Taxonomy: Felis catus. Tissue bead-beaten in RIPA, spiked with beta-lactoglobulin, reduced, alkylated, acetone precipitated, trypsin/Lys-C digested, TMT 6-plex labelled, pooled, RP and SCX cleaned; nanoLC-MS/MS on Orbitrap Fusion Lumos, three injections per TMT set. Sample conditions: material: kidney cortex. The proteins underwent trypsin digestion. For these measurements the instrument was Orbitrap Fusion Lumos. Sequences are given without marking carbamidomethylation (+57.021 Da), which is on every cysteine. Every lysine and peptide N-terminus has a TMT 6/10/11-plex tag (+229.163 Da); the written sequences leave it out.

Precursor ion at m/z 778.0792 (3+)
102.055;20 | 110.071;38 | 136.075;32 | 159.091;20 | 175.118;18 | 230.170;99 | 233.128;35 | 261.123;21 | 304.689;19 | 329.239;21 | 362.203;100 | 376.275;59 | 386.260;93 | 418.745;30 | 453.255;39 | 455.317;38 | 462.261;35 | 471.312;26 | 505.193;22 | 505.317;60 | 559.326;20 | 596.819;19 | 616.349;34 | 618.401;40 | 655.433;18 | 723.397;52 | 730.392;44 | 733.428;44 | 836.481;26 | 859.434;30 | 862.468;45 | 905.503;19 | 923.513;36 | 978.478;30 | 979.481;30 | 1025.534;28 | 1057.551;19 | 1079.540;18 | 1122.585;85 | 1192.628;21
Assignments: imm(E) 102.055; imm(H) 110.071; imm(Y) 136.075; imm(W) 159.091; whole tag 230.170; internal-PY-CO 233.128; internal-PY 261.123; b3(2+) 304.689; b4(2+) 362.203; y1 376.275; b5(2+) 418.745; b6-H2O(2+) 453.255; b6(2+) 462.261; b2 471.312; internal-PYED 505.193; y2 505.317; b8-H2O(2+) 596.819; y3 618.401; b4 723.397; y4 733.428; b5 836.481; y5 862.468; b6-H2O 905.503; b6 923.513; y6 1025.534; y7 1122.585; b8-H2O 1192.628
Possible identities:
#1 LQHDLSWTPYEDIEK (confident, 99%)
PTMs: only the fixed ones
Formula: C101[13C]8H164N22[15N]2O32
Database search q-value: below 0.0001
Species: Felis catus
Precursor neutral mass: 2331.216 Da
Residues whose order the peaks leave open: L1-Q2, W7-T8